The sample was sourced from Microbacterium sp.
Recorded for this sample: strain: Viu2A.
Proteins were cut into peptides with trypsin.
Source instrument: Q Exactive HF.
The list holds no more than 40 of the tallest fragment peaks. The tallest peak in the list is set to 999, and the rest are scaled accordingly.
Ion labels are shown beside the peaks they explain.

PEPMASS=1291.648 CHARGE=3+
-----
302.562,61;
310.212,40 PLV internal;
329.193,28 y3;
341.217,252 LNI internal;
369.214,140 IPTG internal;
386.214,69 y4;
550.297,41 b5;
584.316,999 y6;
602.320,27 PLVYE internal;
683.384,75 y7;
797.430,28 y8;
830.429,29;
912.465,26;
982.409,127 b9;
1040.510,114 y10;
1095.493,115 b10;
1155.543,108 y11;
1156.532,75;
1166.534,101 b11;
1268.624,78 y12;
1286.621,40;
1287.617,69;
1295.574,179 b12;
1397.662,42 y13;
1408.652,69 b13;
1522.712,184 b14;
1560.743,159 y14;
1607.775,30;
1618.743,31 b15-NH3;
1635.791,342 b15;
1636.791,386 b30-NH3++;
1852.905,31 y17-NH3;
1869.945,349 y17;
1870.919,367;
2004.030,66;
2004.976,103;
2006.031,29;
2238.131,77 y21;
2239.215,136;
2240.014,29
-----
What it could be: {"HLEGISDDDIAELNIPTGIPLVYELDENNVPTGPGR": 0.99}
PTMs: none
Calculated mass: 3871.9116 Da
Intensity explained: 80%
Backbone bonds with an ion: 19 of 35
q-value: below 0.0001